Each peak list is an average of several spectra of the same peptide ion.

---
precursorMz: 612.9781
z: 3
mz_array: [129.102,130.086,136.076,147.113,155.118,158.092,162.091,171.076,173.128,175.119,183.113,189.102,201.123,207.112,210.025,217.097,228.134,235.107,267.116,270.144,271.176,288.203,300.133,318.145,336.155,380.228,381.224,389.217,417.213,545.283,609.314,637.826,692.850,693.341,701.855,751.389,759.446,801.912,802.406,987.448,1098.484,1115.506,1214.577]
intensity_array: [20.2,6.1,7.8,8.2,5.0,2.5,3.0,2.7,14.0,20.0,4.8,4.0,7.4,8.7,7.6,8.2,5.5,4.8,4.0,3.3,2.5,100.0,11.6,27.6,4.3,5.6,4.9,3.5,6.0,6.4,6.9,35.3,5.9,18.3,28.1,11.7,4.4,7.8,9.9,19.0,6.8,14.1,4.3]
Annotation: 175.119 is y1 +R, 288.203 is y2 +I, 759.446 is y6, 380.228 is y6^2, 545.283 is y10^2, 609.314 is y12^2 +GA, 637.826 is y13^2 +G, 701.855 is y14^2 +Q, 751.389 is y15^2 +V, 801.912 is y16^2 +T, 235.107 is b2 +FS, 336.155 is b3 +T, 158.092 is y1-NH3, 271.176 is y2-NH3, 692.850 is y14-H2O^2, 693.341 is y14-NH3^2, 217.097 is b2-H2O, 318.145 is b3-H2O, 417.213 is b4-H2O, 207.112 is a2, 173.128 is TV-CO internal, 183.113 is TV-H2O internal, 201.123 is TV internal, 228.134 is VQ internal, 802.406 is y16^2 M+1
Sequence: FSTVQGGAGSADTVRDIR (99%)
Matched intensity: 72%
Protein: Catalase HPII (katE, P21179)
Location: 166-183
Organism: Escherichia coli
Stretches of unproven order: F1-S2, G7-A8, G9-D12, T13-D16

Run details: The sample material stems from Escherichia coli. Which fragmentation method? HCD.